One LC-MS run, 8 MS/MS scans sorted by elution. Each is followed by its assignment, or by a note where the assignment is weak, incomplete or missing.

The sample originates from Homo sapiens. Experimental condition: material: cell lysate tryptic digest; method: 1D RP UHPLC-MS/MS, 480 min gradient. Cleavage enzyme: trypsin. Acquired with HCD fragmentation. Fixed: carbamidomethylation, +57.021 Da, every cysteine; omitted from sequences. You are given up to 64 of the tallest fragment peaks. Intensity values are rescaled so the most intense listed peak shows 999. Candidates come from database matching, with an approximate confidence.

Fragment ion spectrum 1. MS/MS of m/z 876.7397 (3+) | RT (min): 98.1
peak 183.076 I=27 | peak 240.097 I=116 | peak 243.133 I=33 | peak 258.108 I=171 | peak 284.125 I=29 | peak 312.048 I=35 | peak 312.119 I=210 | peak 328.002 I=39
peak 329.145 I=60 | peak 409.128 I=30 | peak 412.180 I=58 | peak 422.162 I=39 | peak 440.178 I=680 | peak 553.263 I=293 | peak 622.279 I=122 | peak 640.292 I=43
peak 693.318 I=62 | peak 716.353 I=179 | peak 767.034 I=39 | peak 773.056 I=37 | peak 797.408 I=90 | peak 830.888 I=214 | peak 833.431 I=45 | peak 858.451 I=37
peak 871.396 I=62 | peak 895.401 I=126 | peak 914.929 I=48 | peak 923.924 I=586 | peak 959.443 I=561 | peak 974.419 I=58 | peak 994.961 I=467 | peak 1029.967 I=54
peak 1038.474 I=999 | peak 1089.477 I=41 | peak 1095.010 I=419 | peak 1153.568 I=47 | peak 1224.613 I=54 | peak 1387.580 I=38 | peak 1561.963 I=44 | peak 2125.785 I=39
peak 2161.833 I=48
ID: [Gln->pyro-Glu]-QAEQLSAAGEGGDAGRMDTEEARPAK - highly likely, 90%
Assignments: 1038.474 (y21++), 440.178 (b4+), 923.924 (y18++), 959.443 (y19++), 994.961 (y20++), 1095.010 (y22++), 553.263 (b5+), 830.888 (y16++), 312.119 (b3+), 716.353 (y13++), 258.108 (internal-EQ), 895.401 (y17++), 622.279 (b6-H2O+), 240.097 (internal-EQ-H2O), 693.318 (b7-H2O+), 329.145 (internal-AEQ), 412.180 (a4+), 1029.967 (y21-NH3++), 914.929 (y18-H2O++), 640.292 (b6+), 422.162 (b4-H2O+), 284.125 (a3+), 183.076 (b2+)

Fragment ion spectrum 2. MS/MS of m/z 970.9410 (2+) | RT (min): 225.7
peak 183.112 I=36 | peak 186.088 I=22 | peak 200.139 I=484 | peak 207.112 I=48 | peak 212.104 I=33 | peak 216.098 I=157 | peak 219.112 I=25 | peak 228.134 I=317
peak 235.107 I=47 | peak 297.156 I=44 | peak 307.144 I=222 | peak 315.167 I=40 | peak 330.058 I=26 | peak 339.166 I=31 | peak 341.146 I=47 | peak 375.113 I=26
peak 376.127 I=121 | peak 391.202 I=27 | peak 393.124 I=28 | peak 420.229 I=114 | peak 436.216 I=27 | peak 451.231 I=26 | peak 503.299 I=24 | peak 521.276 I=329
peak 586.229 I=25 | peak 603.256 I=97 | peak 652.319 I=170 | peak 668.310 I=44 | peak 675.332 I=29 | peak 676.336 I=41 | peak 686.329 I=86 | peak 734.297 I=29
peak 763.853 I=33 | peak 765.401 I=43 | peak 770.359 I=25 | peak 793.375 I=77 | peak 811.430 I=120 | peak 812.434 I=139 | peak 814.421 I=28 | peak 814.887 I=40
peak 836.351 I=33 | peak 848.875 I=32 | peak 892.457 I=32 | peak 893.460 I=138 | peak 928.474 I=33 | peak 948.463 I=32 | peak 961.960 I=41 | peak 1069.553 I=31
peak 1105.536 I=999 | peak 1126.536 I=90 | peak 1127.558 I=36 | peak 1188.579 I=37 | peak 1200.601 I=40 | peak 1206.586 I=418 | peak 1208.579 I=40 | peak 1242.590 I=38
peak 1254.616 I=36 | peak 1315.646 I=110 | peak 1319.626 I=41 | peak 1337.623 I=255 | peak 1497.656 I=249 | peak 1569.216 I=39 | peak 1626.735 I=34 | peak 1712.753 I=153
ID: NISQCMTPDQLMTLCK isolated at M+1 - highly likely, 90%
Assignments: 1105.536 (y9+), 200.139 (a2+), 1206.586 (y10+), 521.276 (y4+), 228.134 (b2+), 1337.623 (y11+), 1497.656 (y12+), 307.144 (y2+), 652.319 (y5+), 216.098 (internal-SQ), 1712.753 (y14+), 893.460 (y7+), 376.127 (internal-SQC), 420.229 (y3+), 603.256 (b5+), 341.146 (internal-PDQ), 297.156 (b3-H2O+), 765.401 (y6+), 1319.626 (y11-H2O+), 315.167 (b3+), 1188.579 (y10-H2O+), 734.297 (b6+), 393.124 (internal-CMT), 375.113 (internal-CMT-H2O), 586.229 (b5-NH3+)

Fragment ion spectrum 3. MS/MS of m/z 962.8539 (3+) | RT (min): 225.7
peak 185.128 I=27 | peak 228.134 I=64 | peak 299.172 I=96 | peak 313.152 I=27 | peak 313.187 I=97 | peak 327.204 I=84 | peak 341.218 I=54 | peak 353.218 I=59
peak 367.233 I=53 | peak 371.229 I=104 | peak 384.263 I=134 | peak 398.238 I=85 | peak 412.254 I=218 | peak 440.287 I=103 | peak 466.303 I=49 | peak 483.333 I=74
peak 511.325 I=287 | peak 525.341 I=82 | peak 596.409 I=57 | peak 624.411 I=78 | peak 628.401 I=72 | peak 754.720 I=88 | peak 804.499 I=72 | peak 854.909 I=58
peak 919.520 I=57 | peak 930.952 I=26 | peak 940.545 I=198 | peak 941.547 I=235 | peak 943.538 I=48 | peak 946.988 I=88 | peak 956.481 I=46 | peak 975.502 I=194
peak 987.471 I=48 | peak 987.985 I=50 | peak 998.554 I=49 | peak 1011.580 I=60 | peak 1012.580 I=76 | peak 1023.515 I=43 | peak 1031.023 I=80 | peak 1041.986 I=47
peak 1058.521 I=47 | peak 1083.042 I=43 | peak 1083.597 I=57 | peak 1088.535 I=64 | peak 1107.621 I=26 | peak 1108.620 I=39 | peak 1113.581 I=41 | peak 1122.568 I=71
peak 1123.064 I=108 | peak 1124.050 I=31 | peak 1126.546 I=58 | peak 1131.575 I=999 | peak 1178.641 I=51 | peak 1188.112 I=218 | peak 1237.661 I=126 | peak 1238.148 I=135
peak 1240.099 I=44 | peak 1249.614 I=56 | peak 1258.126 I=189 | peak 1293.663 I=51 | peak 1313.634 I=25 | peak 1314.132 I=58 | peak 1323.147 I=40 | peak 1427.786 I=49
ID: ALAGVVLPSQGPGGASELSSAHQLQQIAAK isolated at M+1 - highly likely, 90%
Assignments: 1131.575 (y23++), 511.325 (b6+), 412.254 (b5+), 1188.112 (y24++), 975.502 (y20++), 1237.661 (y25++), 1123.064 (y23-NH3++), 313.187 (b4+), 946.988 (y19++), 327.204 (internal-AGVV), 1031.023 (y21-NH3++), 624.411 (b7+), 1122.568 (y23-H2O++), 228.134 (internal-AGV), 596.409 (a7+), 919.520 (b10-NH3+), 341.218 (internal-LAGV), 1083.042 (y22++), 1108.620 (y10+ 13C), 313.152 (internal-PSQ), 185.128 (b2+), 1107.621 (y10+)

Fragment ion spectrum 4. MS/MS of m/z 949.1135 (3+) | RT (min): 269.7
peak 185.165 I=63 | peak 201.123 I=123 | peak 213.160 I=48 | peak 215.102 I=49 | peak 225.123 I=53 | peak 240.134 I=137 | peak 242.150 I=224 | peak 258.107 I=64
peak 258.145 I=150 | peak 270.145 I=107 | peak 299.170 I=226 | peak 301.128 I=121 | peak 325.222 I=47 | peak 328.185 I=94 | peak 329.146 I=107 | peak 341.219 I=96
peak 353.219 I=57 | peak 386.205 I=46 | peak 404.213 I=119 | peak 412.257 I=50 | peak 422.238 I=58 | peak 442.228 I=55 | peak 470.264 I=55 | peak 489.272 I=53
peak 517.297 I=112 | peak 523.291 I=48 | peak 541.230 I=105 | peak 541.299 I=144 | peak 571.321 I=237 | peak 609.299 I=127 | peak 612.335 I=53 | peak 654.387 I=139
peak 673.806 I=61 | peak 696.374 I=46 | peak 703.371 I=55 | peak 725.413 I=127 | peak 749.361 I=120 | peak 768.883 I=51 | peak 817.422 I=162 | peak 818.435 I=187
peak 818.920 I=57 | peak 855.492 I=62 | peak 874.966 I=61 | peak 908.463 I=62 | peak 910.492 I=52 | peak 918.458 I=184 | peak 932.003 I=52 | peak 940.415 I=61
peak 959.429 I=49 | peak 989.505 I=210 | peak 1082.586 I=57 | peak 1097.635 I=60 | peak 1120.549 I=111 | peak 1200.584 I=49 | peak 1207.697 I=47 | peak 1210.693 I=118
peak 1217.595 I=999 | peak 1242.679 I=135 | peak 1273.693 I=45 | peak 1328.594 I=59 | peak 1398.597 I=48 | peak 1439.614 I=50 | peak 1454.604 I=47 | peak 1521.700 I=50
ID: VLQEALAGQLDSNCQPMATNWIQEK isolated at M+1 - less likely, 35%; or VLQEALAGQLDSN[Deamidated]CQPMATNWIQEK - less likely, 30%; or VLQEALAGQLDSNCQ[Deamidated]PMATNWIQEK - less likely, 20%; or none of these - less likely, 15%
Assignments, taking the likeliest candidate: 1217.595 (y10+), 299.170 (internal-GQL), 242.150 (internal-LQ), 989.505 (y8+), 918.458 (y7+), 817.422 (y6+), 258.145 (y2-H2O+), 541.299 (b5+), 654.387 (b6+), 609.299 (y10++), 725.413 (b7+), 301.128 (internal-NW), 404.213 (y3+), 517.297 (y4+), 1120.549 (y9+), 329.146 (internal-QEA), 341.219 (b3+), 258.107 (internal-QE), 185.165 (a2+), 470.264 (b4+), 703.371 (y5+), 442.228 (internal-LQEA), 910.492 (b9+), 1200.584 (y10-NH3+), 959.429 (y16-NH3++), 213.160 (b2+), 523.291 (b5-H2O+), 386.205 (y3-H2O+)

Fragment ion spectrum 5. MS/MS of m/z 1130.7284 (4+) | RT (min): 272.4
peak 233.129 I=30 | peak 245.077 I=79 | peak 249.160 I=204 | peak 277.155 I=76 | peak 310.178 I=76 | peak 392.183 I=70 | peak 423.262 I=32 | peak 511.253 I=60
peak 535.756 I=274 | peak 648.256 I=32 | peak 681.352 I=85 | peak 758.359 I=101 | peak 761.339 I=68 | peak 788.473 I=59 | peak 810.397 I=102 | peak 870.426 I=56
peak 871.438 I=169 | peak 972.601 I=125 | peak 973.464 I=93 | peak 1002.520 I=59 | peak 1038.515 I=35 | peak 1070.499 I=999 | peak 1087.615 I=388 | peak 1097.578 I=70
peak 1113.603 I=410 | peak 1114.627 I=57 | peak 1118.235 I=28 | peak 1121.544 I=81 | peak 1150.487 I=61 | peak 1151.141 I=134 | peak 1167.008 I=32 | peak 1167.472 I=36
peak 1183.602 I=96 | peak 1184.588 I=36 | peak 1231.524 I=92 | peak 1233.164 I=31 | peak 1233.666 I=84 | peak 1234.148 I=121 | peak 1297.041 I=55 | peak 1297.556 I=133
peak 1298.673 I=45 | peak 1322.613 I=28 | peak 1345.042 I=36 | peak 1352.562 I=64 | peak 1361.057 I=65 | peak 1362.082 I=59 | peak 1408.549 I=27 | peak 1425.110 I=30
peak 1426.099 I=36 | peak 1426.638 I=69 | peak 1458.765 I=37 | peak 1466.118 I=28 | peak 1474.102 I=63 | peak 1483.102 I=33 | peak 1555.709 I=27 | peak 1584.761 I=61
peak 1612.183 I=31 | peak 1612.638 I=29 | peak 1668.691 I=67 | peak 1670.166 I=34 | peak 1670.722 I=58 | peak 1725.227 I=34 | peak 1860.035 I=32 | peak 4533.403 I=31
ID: YLDEGETDEDKMEEYKDELEMQQDEENLPYEEEIYK isolated at M+1 - more likely than not, 80%; or YLDEGETDEDKMEEYKDELEMQQ[Deamidated]DEENLPYEEEIYK - less likely, 5%; or none of these - less likely, 15%
Assignments, taking the likeliest candidate: 1070.499 (y8+), 535.756 (y8++), 249.160 (a2+), 810.397 (y6+), 1183.602 (y9+), 973.464 (y7+), 1231.524 (b20++), 681.352 (y5+), 245.077 (internal-DE), 310.178 (y2+), 277.155 (b2+), 392.183 (b3+), 761.339 (internal-PYEEEI), 1668.691 (b27++), 1361.057 (b22++), 1352.562 (b22-NH3++), 1474.102 (b24-NH3++), 1150.487 (b28+++), 1670.722 (y13+), 1297.041 (b21++), 1725.227 (b28++), 648.256 (b11++), 1167.008 (b19++), 423.262 (y3+), 1425.110 (b23++), 1408.549 (b12-H2O+), 1555.709 (y12+)

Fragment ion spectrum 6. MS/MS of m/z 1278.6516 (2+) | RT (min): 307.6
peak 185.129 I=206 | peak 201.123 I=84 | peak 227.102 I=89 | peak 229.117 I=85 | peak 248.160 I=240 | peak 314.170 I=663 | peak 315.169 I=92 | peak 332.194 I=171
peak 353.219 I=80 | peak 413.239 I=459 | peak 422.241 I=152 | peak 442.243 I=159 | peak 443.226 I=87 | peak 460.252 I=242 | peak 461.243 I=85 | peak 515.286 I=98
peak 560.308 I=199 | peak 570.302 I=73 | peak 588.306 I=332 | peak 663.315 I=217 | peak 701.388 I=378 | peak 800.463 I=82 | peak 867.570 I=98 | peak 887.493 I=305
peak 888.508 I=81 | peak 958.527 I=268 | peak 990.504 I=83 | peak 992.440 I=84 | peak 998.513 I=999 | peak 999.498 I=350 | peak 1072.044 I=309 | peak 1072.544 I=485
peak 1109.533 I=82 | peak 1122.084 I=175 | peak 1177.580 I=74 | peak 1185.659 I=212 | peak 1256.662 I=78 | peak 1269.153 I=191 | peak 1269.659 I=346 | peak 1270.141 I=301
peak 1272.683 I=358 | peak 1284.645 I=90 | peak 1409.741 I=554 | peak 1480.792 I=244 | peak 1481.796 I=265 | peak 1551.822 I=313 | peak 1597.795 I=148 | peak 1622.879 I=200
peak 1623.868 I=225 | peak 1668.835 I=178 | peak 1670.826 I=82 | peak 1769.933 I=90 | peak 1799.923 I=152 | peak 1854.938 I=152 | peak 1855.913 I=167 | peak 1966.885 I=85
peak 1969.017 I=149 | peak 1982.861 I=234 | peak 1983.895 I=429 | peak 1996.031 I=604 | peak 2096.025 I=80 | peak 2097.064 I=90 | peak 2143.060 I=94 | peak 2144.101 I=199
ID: ALEVFPEFAAAHSNLASVLQQQGK isolated at M+1 - highly likely, 90%
Assignments: 998.513 (y19++), 314.170 (b3+), 1996.031 (y19+), 1409.741 (y13+), 1072.544 (y20++ 13C), 413.239 (b4+), 701.388 (y6+), 1272.683 (y12+), 1269.659 (p-NH3++), 588.306 (y5+), 1551.822 (y15+), 1072.044 (y20++), 887.493 (y8+), 958.527 (y9+), 1481.796 (y14+ 13C), 1480.792 (y14+), 460.252 (y4+), 1185.659 (y11+), 185.129 (b2+), 1622.879 (y16+), 560.308 (b5+), 1269.153 (p-H2O++), 1668.835 (b16+), 332.194 (y3+), 442.243 (y4-H2O+), 1854.938 (b18+), 1597.795 (b15+), 2143.060 (y20+), 315.169 (y3-NH3+), 1769.933 (y17+), 227.102 (internal-PE), 443.226 (y4-NH3+), 229.117 (internal-EV), 201.123 (internal-EV-CO), 800.463 (y7+), 1177.580 (y22-NH3++)

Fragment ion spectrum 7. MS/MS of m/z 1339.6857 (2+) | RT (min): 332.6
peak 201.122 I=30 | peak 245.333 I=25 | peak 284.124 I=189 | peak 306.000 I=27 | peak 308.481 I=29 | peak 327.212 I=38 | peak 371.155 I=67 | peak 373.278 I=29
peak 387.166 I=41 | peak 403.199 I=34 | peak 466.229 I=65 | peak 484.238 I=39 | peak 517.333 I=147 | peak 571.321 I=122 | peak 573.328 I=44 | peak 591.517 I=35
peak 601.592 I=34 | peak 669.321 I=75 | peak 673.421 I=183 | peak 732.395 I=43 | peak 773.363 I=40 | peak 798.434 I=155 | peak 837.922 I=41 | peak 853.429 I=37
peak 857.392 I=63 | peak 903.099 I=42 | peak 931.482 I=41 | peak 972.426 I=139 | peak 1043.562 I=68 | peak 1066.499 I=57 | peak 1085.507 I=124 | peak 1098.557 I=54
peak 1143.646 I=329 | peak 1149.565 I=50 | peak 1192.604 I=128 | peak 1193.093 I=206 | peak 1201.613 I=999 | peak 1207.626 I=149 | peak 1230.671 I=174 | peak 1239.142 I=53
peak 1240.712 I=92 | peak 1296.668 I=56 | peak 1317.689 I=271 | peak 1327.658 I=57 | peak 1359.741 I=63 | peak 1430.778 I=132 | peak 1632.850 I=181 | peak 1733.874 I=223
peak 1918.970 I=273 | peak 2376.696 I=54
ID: LYPGESIGQTSDISSPELMGVGSLLK - highly likely, 90%
Assignments: 1201.613 (y24++), 1143.646 (y11+), 1918.970 (y19+), 1317.689 (y13+), 1733.874 (y17+), 1193.093 (y24-NH3++), 284.124 (internal-PGE), 673.421 (y7+), 1632.850 (y16+), 1230.671 (y12+), 517.333 (y5+), 1430.778 (y14+), 1192.604 (y24-H2O++), 371.155 (internal-PGES), 931.482 (y18++), 484.238 (internal-PGESI), 201.122 (internal-SI), 373.278 (y3+)

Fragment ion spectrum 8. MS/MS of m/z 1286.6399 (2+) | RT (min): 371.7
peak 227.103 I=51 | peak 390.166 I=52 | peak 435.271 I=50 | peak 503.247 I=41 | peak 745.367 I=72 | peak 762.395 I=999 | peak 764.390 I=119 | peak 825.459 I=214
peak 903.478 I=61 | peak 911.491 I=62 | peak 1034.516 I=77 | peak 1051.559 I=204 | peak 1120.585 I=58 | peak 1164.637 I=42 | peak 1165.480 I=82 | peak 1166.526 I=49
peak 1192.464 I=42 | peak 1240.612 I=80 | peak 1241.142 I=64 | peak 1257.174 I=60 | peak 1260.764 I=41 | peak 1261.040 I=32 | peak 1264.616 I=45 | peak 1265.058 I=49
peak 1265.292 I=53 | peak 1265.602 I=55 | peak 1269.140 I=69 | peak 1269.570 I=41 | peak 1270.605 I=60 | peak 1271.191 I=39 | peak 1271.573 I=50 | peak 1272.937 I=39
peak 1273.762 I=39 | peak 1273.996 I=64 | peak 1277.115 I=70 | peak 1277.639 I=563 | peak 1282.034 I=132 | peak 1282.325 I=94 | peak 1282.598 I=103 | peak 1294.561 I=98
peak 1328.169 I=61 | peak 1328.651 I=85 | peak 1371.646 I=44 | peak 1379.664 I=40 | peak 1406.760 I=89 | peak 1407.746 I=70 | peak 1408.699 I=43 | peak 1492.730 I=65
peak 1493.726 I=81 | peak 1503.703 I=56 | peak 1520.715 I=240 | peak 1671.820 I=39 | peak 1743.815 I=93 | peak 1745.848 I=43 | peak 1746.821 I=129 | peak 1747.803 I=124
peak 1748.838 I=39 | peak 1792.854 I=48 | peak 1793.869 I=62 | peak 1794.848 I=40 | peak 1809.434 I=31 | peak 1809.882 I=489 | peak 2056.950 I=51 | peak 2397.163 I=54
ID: RVFIMDNCEELIPEYLNFIR isolated at M+1 - highly likely, 90%
Assignments: 762.395 (b6+), 1277.639 (p-NH3++), 1809.882 (y14+), 1520.715 (b12+), 825.459 (y6+), 1051.559 (y8+), 1746.821 (b14+), 1294.561 (b10+), 1406.760 (y11+), 1493.726 (a12+ 13C), 1034.516 (y8-NH3+), 745.367 (b6-NH3+), 1277.115 (p-H2O++), 1492.730 (a12+), 1793.869 (y14-NH3+ 13C), 1503.703 (b12-NH3+), 2397.163 (b19+), 390.166 (internal-PEY), 227.103 (internal-PE), 435.271 (y3+), 1792.854 (y14-NH3+), 1164.637 (y9+), 503.247 (internal-IPEY)